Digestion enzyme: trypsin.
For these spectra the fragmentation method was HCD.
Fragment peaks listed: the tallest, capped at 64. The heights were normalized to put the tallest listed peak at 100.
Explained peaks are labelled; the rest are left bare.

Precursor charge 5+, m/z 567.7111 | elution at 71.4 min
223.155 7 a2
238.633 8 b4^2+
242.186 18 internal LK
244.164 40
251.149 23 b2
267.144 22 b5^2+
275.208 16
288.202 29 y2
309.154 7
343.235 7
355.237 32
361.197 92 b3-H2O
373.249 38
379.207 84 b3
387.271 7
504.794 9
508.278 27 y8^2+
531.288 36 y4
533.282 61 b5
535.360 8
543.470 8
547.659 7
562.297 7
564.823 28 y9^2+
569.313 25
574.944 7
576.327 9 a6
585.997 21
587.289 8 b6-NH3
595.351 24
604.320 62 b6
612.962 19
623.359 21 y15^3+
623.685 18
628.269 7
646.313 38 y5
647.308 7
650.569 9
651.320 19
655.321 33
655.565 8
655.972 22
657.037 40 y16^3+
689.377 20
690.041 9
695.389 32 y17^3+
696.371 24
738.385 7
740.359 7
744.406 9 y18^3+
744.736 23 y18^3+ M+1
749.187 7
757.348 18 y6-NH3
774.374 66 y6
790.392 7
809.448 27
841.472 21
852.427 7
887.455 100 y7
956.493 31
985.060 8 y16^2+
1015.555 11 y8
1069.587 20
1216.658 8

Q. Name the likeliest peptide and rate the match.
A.
1. HIQPGAFDTLDRLLELKLQDNELR (almost certain)

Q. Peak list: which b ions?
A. b2, b3, b4, b5 and b6.

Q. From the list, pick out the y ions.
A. y2, y4, y5, y6, y7, y8, y9, y15, y16, y17 and y18.

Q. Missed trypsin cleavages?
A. 2 (after R12 and K17).

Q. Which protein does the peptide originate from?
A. Vasorin (VASN, Q6EMK4), residues 138 to 161.